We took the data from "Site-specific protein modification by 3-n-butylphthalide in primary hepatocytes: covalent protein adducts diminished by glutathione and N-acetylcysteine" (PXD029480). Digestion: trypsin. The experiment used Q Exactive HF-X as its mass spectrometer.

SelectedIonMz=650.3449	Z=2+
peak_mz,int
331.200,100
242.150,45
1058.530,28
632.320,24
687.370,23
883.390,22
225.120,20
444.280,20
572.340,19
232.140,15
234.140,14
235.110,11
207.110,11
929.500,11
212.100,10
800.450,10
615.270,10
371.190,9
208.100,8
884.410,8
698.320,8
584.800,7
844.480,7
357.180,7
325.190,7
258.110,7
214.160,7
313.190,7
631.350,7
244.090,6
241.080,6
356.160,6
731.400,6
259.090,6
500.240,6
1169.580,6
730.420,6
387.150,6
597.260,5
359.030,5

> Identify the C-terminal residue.
Lysine [K].

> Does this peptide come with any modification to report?
None.

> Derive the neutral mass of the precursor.
With 1.00728 as the proton mass, (m/z − 1.00728) × 2 = 1298.675 Da.

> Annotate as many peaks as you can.
331.20 y3 +PSK
444.28 y4 +L
572.34 y6 +GA
687.37 y7 +D
800.45 y8 +I
929.50 y9 +E
1058.53 y10 +E
242.15 b2 +LQ
371.19 b3 +E
500.24 b4 +E
313.19 y3-H2O
1169.58 y11-NH3
584.80 y11-H2O^2
225.12 b2-NH3
241.08 internal EE-H2O
258.11 internal QE
259.09 internal EE
357.18 internal IDGA
387.15 internal QEE

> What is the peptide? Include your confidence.
LQEEIDGALPSK - 0.99

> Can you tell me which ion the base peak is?
The peak at m/z 331.200 belongs to y3, i.e. the last 3 residues (PSK), charge 1+.

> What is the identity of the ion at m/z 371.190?
Ion b3 is the peak at m/z 371.190: the first 3 residues (LQE), charge 1+.